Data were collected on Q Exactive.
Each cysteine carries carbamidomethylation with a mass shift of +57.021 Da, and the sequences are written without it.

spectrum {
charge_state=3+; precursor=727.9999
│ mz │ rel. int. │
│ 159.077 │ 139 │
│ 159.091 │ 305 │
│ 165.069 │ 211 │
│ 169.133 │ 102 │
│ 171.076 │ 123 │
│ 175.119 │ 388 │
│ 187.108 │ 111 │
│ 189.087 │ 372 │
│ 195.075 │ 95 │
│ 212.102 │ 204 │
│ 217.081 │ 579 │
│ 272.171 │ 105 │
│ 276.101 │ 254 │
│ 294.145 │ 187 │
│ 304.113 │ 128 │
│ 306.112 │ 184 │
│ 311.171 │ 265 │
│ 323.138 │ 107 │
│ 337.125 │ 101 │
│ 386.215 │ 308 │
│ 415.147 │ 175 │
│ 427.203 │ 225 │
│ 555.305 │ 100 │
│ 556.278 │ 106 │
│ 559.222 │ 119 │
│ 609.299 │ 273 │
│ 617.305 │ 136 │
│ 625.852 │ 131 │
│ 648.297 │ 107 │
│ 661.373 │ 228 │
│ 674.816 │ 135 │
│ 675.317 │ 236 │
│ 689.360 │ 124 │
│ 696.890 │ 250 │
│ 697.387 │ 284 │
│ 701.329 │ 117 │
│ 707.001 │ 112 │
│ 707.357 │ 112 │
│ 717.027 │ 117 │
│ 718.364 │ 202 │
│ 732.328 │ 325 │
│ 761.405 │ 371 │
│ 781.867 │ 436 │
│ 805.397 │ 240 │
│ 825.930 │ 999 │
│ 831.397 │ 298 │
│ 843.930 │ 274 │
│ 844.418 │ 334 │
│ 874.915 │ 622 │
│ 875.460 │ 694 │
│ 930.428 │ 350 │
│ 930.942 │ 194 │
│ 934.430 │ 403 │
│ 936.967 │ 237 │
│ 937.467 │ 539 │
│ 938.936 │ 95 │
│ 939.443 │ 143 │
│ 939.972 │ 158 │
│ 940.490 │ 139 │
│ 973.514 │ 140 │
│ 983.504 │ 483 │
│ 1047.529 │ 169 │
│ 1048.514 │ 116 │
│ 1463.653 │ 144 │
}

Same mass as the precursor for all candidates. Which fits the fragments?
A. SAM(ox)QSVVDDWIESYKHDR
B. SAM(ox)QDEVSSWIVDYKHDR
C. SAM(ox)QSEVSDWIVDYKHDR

Select A (SAM(ox)QSVVDDWIESYKHDR). Per candidate, the matched b and y ions number 17 for A, 8 for B and 9 for C.

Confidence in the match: confident
Matched peaks: 159.077: b2 | 159.091: imm W | 175.119: y1 | 306.112: b3 | 427.203: y3 | 555.305: y4 | 556.278: b6-64 | 617.305: y9^2+ | 674.816: y10^2+ | 675.317: y16^3+ | 701.329: b7-18 | 718.364: y5 | 732.328: y11^2+ | 781.867: y12^2+ | 805.397: y6 | 831.397: y13^2+ | 874.915: y14^2+ | 930.428: y15-17^2+ | 930.942: y15-17^2+ iso1 | 934.430: y7 | 938.936: y15^2+ | 939.443: y15^2+ iso1 | 1047.529: y8 | 1463.653: y11